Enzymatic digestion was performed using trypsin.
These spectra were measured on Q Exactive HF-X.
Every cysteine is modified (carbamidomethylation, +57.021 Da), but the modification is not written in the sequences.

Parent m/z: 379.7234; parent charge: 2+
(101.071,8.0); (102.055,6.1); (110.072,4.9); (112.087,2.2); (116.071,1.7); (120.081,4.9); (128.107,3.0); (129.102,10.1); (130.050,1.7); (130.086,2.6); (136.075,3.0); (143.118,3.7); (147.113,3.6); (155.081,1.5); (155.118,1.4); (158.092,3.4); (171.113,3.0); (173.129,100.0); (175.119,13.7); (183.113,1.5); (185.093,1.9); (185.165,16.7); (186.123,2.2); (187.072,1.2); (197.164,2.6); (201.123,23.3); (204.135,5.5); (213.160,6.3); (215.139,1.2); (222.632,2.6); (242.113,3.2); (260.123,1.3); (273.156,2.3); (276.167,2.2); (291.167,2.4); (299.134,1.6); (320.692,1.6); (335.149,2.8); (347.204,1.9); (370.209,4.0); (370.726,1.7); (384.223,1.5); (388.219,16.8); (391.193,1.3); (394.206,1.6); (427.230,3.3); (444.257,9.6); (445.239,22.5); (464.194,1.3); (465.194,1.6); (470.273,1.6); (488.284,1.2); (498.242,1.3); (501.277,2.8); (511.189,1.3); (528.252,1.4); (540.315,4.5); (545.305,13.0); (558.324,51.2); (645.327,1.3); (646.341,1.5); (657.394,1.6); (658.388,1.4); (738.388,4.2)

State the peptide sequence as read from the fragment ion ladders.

Precursor neutral mass is 757.432 Da (m/z 379.7234, charge state 2+).

y ions in order from the C-terminus, measured from water plus a proton (19.018):
y1 147.113: +128.095 = K
y2 204.135: +57.022 = G
y3 291.167: +87.032 = S
y4 388.219: +97.052 = P
y5 445.239: +57.020 = G
y6 558.324: +113.085 = L/I
y7 657.394: +99.070 = V
Whole peptide (MH+) minus the last y ion: 101.05 = T

The peptide matched here is TVLGPSGK; its mass is calculated as 757.433 Da. The steps do not tell L from I, so the letters chosen there are not shown by the ladders.

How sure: 0.99
Peak identities:
y1: 147.113
y2: 204.135
y3: 291.167
y4: 388.219
y5: 445.239
y6: 558.324
y7: 657.394
b2: 201.123
y1-H2O: 129.102
y1-NH3: 130.086
y2-H2O: 186.123
y3-H2O: 273.156
y4-H2O: 370.209
y5-H2O: 427.230
y6-H2O: 540.315
b2-H2O: 183.113
a2: 173.129
internal-LG-CO: 143.118
internal-GP: 155.081
internal-LG: 171.113
internal-PS: 185.093
internal-VL-CO: 185.165
internal-VL: 213.160
internal-GPS: 242.113
internal-GPSG: 299.134